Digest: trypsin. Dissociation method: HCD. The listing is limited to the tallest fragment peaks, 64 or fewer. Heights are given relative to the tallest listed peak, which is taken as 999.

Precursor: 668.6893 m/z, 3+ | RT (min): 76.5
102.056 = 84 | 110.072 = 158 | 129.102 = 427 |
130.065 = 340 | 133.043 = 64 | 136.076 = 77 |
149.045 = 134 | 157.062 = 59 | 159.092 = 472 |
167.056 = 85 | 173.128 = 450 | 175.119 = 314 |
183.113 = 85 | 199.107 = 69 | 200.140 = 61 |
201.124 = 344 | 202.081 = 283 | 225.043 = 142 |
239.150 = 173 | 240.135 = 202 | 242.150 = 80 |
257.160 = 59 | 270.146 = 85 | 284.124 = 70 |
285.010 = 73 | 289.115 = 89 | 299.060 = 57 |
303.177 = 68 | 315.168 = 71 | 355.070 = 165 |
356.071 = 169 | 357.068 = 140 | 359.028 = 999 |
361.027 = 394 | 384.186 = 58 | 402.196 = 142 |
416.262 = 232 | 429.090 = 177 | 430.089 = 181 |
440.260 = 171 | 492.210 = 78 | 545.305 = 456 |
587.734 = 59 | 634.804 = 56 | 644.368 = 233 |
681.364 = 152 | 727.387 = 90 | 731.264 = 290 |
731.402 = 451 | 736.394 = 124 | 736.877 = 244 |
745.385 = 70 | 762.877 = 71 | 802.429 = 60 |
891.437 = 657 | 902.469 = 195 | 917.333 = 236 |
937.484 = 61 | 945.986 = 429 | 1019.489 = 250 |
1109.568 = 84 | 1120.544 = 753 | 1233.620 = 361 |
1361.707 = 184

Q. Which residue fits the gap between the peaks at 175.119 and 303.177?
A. With a residue mass of 128.059, glutamine (Q) matches the gap of 128.058.

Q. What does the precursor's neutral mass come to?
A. Taking the proton mass 1.00728 off the m/z and then multiplying by 3 gives 2003.046 Da.

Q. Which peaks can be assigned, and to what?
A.
175.119 → y1+
303.177 → y2+
416.262 → y3+
545.305 → y4+
644.368 → y5+
731.402 → y6+
891.437 → y7+
1019.489 → y8+
1120.544 → y9+
1233.620 → y10+
1361.707 → y11+
681.364 → y11++
745.385 → y12++
902.469 → y15++
945.986 → y16++
201.124 → b2+
402.196 → b4+
736.394 → y12-H2O++
736.877 → y12-NH3++
937.484 → y16-NH3++
183.113 → b2-H2O+
270.146 → b3-H2O+
384.186 → b4-H2O+
173.128 → a2+
202.081 → int. SN
242.150 → int. IQ
257.160 → int. QK
289.115 → int. SSN
315.168 → int. SNI
102.056 → imm. E
133.043 → imm. C(cam)

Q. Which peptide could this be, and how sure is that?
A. ISSNIQKITQC(+57.02)SVEIQR, probability 99%

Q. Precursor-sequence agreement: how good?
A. Theoretical m/z 668.6896; mass error -0.5 ppm.